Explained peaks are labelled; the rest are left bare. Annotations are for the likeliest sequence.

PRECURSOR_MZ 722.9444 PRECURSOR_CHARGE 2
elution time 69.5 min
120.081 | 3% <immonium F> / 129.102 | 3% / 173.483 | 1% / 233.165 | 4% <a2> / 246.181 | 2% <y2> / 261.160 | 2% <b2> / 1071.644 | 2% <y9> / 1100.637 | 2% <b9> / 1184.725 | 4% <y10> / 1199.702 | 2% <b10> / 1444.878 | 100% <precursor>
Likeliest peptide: FLIEEQKIVVKV
Confidence: strong, 90%
Mods: none | Chemical formula: C69H117N15O18 | Precursor error: +2.9 ppm | Bond coverage: 4 of 11 | Species: Homo sapiens | Neutral mass: 1443.874 Da

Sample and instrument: The sample was prepared from Homo sapiens. Sample conditions: run type: fraction series; strain: SK-N-MC expressing HLA-A*02:01; material: cells; health: Ewing sarcoma; treatment: untreated; extract: HLA class I peptides (bb7.2 immunoprecipitation); fraction: 7. The peptides were not produced by a protease digestion step. Spectrometer: Orbitrap Fusion.